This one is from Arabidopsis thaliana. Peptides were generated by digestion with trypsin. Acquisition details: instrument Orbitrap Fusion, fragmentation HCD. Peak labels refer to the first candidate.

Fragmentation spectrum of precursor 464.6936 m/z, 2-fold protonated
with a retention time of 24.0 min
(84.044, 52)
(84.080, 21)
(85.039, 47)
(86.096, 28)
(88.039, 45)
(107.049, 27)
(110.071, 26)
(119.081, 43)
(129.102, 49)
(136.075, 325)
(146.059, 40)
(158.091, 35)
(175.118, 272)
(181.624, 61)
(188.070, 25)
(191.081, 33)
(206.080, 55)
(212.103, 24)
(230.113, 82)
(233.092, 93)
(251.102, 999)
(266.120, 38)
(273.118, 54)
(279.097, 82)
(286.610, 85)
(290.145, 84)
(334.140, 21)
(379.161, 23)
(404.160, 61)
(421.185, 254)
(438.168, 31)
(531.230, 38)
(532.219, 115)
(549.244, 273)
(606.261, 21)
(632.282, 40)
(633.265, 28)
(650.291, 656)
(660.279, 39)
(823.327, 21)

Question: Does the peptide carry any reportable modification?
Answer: No, nothing to report.

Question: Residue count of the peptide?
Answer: It has 7 residues.

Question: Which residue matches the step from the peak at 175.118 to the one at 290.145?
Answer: The residue mass of aspartate (D) is 115.027, which matches the gap of 115.027.

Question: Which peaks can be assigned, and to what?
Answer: 175.12 (y1); 290.15 (y2); 421.19 (y3); 549.24 (y4); 650.29 (y5); 279.10 (b2); 158.09 (y1-NH3); 273.12 (y2-NH3); 404.16 (y3-NH3); 531.23 (y4-H2O); 532.22 (y4-NH3); 266.12 (y4-H2O^2); 632.28 (y5-H2O); 633.27 (y5-NH3); 88.04 (a1); 251.10 (a2); 212.10 (int(TQ-H2O)); 230.11 (int(TQ)); 84.04 (Q-NH3 immonium); 136.08 (Y immonium)

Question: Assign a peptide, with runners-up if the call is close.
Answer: DYTQMDR (confidence 99%)

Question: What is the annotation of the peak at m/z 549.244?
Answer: Ion y4 is the peak at m/z 549.244: the last 4 residues (QMDR), charge 1+.

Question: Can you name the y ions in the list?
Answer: y1, y2, y3, y4 and y5.